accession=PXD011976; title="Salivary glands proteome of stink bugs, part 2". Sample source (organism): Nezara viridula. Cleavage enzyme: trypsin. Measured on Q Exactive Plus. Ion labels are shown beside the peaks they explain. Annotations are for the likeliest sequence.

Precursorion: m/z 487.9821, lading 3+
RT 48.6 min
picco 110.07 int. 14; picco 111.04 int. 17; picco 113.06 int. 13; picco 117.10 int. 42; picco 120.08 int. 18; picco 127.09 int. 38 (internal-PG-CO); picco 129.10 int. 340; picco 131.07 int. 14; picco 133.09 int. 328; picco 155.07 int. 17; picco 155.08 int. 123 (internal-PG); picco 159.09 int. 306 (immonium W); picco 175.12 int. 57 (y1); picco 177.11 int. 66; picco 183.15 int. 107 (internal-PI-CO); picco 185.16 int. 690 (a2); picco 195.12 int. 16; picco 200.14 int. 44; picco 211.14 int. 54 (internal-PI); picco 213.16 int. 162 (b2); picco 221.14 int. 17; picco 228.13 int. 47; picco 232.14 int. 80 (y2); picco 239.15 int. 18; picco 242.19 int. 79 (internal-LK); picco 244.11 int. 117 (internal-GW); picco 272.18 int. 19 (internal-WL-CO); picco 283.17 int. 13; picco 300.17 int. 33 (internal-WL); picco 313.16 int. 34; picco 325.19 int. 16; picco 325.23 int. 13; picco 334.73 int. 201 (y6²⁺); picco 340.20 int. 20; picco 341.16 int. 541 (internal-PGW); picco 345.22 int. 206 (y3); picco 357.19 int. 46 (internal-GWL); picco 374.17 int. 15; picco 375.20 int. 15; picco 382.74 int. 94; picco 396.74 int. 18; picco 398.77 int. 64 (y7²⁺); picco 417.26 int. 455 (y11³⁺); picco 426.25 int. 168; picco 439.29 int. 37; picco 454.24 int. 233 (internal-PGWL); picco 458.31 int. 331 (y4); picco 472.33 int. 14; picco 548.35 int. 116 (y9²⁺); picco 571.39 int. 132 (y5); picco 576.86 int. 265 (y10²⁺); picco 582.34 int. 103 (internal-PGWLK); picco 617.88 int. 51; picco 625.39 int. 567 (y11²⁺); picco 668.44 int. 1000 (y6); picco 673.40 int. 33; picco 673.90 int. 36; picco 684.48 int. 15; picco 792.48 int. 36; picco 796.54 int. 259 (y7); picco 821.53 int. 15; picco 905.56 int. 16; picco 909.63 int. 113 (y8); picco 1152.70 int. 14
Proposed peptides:
  LVPGWLKPIIIGR (99%)
Precursor error: +0.9 ppm | Bond coverage: 11 of 12 | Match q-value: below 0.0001 | Protein's organism: Nezara viridula | Measured neutral mass: 1460.924 Da | Residues the ladder does not order: L1-V2